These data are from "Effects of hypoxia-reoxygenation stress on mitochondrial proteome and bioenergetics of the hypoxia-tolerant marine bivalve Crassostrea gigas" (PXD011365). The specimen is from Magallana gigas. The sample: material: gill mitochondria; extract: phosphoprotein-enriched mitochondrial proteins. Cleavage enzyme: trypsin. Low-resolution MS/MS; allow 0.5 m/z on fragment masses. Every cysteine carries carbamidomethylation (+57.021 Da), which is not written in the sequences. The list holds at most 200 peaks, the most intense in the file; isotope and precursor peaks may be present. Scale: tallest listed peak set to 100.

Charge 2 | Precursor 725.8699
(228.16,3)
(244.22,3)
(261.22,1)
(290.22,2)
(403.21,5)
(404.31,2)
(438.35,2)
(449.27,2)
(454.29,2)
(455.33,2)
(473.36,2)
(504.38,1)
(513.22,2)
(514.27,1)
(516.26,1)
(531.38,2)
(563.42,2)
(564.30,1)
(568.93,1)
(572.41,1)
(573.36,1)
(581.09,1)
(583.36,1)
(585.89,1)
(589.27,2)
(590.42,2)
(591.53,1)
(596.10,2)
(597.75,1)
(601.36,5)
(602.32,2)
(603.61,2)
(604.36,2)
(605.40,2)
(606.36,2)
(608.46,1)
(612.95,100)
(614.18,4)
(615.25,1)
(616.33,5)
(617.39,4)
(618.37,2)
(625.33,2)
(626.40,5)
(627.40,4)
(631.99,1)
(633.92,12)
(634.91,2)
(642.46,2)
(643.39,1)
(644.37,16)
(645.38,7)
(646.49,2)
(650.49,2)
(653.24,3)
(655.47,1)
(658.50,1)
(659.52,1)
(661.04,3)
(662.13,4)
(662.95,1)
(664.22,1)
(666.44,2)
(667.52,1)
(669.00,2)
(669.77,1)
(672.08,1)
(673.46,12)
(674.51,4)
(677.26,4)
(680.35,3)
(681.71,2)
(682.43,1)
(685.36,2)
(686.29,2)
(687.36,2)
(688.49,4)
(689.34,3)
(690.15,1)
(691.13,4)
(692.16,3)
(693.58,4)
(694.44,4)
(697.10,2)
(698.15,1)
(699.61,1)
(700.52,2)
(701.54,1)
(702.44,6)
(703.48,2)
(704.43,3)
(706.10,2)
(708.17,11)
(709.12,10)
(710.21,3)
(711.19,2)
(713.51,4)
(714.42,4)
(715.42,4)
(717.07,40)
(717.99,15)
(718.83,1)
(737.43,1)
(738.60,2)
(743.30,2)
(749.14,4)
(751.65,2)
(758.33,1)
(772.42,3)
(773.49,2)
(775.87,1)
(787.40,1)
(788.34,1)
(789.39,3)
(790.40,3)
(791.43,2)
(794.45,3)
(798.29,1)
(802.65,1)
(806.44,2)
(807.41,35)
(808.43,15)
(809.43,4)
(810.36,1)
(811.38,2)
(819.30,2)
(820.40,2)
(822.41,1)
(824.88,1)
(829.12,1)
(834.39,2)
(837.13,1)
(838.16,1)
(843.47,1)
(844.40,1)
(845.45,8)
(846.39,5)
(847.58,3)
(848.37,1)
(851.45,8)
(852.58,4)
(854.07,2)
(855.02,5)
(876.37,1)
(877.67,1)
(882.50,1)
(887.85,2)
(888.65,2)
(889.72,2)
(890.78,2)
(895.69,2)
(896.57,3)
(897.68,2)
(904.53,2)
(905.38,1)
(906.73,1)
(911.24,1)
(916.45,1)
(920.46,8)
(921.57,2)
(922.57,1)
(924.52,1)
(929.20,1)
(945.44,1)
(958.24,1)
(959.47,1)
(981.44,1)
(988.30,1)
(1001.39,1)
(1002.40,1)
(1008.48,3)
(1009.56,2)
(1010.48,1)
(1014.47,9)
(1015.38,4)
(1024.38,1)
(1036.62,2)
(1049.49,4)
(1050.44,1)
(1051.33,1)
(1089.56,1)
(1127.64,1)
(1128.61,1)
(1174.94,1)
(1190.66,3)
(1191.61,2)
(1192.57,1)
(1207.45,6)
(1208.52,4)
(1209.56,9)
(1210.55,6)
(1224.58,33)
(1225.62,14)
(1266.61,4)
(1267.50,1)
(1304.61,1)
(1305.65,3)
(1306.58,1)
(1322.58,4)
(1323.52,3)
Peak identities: {"244.22": "y2-NH3", "513.22": "b4-H2O", "531.38": "b4", "616.33": "a5", "626.40": "b5-H2O", "644.37": "b5", "645.38": "b5 isotope", "717.07": "p-H2O 2+", "789.39": "y7-H2O", "790.40": "y7-NH3", "807.41": "y7", "808.43": "y7 isotope", "920.46": "y8", "921.57": "y8 isotope", "1049.49": "y9", "1050.44": "y9 isotope", "1190.66": "b10", "1191.61": "b10 isotope", "1209.56": "y10", "1210.55": "y10 isotope", "1305.65": "y11-NH3", "1306.58": "y11-NH3 isotope", "1322.58": "y11", "1323.52": "y11 isotope"}
Possible identities:
1) KICEIPFNSTNK (0.99)
Modified residues: only the fixed ones | Molecular formula: C63H103N17O20S | Calculated mass: 1449.7286 Da | Precursor error: -2.3 ppm | Backbone bonds with an ion: 6 of 11